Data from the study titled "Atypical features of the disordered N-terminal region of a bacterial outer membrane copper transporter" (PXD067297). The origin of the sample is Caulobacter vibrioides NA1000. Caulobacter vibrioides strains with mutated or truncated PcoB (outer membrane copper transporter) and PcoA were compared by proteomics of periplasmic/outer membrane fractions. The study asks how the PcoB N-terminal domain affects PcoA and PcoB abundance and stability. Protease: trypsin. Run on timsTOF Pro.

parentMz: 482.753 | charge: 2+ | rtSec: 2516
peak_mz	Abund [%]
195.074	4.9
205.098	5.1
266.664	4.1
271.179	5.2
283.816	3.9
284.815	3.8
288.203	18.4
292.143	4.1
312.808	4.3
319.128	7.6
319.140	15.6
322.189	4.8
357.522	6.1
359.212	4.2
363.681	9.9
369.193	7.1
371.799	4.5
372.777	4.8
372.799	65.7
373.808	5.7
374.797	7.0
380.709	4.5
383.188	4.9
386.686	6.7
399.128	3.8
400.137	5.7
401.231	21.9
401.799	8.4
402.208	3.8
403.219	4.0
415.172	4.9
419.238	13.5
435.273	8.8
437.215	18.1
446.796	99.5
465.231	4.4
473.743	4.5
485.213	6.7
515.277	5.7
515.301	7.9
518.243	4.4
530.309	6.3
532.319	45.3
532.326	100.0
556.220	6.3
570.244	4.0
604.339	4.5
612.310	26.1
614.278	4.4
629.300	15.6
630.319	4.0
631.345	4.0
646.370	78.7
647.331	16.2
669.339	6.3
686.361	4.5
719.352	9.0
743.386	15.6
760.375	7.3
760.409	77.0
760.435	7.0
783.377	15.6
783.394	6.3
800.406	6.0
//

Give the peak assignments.
y2 +RL (288.203), y3 +F (435.273), y4 +P (532.326), y4^2 (266.664), y5 +N (646.370), y6 +N (760.409), y6^2 (380.709), b2 +GF (205.098), b3 +N (319.140), y2-17 (271.179), y4-17 (515.301), y6-17 (743.386), b4-18 (415.172), precursor-18^2 (473.743), int. PFR (401.231), int. NPFR (515.277)

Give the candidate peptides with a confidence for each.
GFNNPFRL
Probability correct: 0.98

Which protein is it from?
Large ribosomal subunit protein uL15 (rplO, B8H4F3), residues 65 to 72.